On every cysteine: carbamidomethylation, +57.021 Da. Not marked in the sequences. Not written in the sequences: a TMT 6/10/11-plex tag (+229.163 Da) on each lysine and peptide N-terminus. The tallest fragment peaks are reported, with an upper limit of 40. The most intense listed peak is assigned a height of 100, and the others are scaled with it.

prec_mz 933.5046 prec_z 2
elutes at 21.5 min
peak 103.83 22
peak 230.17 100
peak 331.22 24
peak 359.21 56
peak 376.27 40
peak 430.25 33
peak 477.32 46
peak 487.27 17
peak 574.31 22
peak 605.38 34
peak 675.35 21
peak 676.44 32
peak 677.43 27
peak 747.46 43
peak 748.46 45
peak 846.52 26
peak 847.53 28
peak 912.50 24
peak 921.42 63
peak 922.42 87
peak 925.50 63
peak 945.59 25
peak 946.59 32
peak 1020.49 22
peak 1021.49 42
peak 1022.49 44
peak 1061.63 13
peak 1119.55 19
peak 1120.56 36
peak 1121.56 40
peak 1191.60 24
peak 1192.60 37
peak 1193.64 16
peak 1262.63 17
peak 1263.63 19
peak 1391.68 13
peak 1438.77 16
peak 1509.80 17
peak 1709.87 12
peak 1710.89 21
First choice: EAGSTMDVVAAQTK
Assignment confidence: 0.99
Not ruled out: n/a
Mods: only the fixed ones | Precursor mass error: -1.3 ppm | Share of listed intensity explained: 47% | Cleavages seen: 11 of 13 | Precursor neutral mass: 1864.995 Da | Order not fixed by the main ion series: M6-D7
Interpreted peaks:
y(1)	376.27
y(2)	477.32
y(3)	605.38
y(5)	747.46
y(6)	846.52
y(7)	945.59
b(1)	359.21
b(2)	430.25
b(3)	487.27
b(4)	574.31
b(5)	675.35
b(7)	921.42
b(8)	1020.49
b(9)	1119.55
a(1)	331.22
whole tag	230.17
y(6) isotope	847.53

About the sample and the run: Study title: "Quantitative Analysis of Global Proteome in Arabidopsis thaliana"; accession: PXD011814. The biological source of the sample is Arabidopsis thaliana. Liquid nitrogen grinding, urea lysis, TCA precipitation, trypsin digestion, TMT 6-plex labelling, high pH RP-HPLC into 18 fractions, nanoLC-MS/MS on Q Exactive with EASY-nLC 1000. Sample conditions: material: seedling. The proteins were cleaved with trypsin. MS/MS on Q Exactive, fragmentation by HCD.